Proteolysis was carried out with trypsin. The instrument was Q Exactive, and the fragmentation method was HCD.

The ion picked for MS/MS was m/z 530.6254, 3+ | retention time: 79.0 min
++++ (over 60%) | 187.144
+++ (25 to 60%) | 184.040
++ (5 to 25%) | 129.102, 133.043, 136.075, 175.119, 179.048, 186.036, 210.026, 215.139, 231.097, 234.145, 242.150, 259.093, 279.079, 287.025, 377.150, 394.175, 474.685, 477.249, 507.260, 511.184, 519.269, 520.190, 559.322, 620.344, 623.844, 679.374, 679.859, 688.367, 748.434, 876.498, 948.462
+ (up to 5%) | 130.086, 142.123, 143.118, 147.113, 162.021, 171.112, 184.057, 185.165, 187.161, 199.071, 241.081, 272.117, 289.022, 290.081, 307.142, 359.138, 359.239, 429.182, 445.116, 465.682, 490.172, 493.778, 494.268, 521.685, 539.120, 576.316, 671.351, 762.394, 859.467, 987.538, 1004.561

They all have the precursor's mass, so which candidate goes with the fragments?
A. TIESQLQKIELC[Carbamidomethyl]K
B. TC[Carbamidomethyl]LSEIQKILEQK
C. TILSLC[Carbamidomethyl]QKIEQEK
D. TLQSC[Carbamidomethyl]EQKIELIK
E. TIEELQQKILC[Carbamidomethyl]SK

(E)
Matching b and y ions: 5 for A, 1 for B, 3 for C, 4 for D and 12 for E.

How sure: 0.99
Peak annotations: 129.102 y1-H2O, 130.086 y1-NH3, 133.043 imm(C(cam)), 147.113 y1, 187.144 a2, 215.139 b2, 231.097 internal EE-CO, 234.145 y2, 241.081 internal EE-H2O, 242.150 internal LQ, 259.093 internal EE, 377.150 y3-NH3, 394.175 y3, 477.249 b8-NH3(2+), 493.778 y8-H2O(2+), 494.268 y8-NH3(2+), 507.260 y4, 559.322 y9(2+), 620.344 y5, 623.844 y10(2+), 679.859 y11-NH3(2+), 688.367 y11(2+), 748.434 y6, 859.467 y7-NH3, 876.498 y7, 987.538 y8-NH3, 1004.561 y8